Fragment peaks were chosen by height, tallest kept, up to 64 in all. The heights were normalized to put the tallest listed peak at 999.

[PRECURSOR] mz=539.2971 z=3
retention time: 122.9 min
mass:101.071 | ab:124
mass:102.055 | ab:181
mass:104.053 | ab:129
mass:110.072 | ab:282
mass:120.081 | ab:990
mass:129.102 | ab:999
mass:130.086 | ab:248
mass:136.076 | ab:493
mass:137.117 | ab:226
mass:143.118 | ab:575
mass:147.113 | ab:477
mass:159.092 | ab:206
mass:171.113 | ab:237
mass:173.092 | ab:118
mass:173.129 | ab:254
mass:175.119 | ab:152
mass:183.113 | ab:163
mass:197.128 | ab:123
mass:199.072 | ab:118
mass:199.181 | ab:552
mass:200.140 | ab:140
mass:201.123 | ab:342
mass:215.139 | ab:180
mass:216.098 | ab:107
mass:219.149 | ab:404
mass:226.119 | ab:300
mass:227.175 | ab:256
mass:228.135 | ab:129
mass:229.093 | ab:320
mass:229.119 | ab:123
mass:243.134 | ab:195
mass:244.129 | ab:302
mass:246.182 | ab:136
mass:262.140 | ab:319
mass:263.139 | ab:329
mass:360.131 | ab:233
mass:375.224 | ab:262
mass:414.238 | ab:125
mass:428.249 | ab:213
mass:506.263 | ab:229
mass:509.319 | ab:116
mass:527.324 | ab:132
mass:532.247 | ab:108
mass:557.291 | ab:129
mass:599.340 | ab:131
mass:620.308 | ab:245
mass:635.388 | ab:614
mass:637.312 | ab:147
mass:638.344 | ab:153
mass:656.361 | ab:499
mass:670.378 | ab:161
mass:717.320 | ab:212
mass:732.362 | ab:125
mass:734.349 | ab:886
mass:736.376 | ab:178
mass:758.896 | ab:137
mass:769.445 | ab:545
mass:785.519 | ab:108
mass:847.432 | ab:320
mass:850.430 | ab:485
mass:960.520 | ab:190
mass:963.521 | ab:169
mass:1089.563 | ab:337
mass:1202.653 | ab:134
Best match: VADKIQ[Deamidated]LINNMLDK
Conf.: 99%
Modified residues: deamidation on Q6 | Theoretical neutral mass: 1614.8651 Da | Precursor error: +2.7 ppm | Cleavages seen: 12 of 13 | From protein: Phosphoglycerate kinase 1 (PGK1, P00558)
Labelled peaks: 104.05: immonium M, 129.10: y1-H2O, 130.09: y1-NH3, 143.12: a2, 147.11: y1, 171.11: b2, 244.13: y2-H2O, 262.14: y2, 360.13: int NNM, 375.22: y3, 414.24: b4, 428.25: int ADKI, 506.26: y4, 527.32: b5, 620.31: y5, 638.34: b6-H2O, 656.36: b6, 717.32: y6-NH3, 734.35: y6, 758.90: y13²⁺, 769.45: b7, 847.43: y7, 960.52: y8, 1089.56: y9, 1202.65: y10

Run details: Sample species: Homo sapiens. Experimental condition: material: FFPE prostate tissue; extract: whole cell protein extract; method: super-SILAC spike-in, SAX fractionation, Q Exactive. The proteins were cleaved with trypsin. Fragmentation mode: HCD.